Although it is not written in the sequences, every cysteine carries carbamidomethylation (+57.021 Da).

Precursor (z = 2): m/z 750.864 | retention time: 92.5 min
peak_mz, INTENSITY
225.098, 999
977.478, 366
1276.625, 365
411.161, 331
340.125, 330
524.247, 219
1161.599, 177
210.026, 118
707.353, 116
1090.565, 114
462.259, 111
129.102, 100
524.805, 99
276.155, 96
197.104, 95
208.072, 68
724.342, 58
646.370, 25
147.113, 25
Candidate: SHDALSEN[Deamidated]ALSVEK
Confidence in the match: high
Share of listed intensity explained: 91%
Bonds covered: 9 of 13
Species: Pseudomonas putida
Observed mass: 1499.713 Da
Explained peaks: 147.113 (y1), 276.155 (y2), 462.259 (y4), 646.370 (y6), 977.478 (y9), 1090.565 (y10), 1161.599 (y11), 1276.625 (y12), 707.353 (y13++), 225.098 (b2), 340.125 (b3), 411.161 (b4), 524.247 (b5), 129.102 (y1-H2O), 197.104 (a2)

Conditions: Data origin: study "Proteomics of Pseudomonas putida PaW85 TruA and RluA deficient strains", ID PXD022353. The sample originates from Pseudomonas putida KT2440. Experimental condition: strain: PaW85 (KT2440 isogenic); material: whole cells; genotype: rluA deletion; medium: M9 glucose + casamino acids; time: mid-log phase. Cleavage enzyme: trypsin. Instrument: LTQ Orbitrap XL.